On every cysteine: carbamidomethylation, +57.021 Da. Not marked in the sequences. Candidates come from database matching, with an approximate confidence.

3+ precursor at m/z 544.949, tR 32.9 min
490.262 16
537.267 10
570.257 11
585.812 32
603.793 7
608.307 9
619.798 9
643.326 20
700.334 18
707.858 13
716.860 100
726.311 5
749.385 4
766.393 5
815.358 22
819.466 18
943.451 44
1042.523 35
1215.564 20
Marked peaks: 537.267 y5 | 700.334 y6 +Y | 815.358 y7 +D | 943.451 y8 +K | 1042.523 y9 +V | 585.812 y10^2+ +K | 643.326 y11^2+ +D | 716.860 y12^2+ +F | 766.393 y13^2+ +V | 707.858 y12-H2O^2+
Hits:
* TVFDKVKDYFGDAK	99%
Modifications: none
Elemental formula: C76H113N17O23
Calculated mass: 1631.8195 Da
Intensity explained: 75%
Backbone bonds with an ion: 9 of 13
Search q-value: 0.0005

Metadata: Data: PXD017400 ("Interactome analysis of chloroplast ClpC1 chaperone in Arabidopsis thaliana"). Species: Arabidopsis thaliana. Sample conditions: material: rosette leaf, StrepTactin affinity eluate. Proteolysis was carried out with trypsin. Note that the instrument was Q Exactive.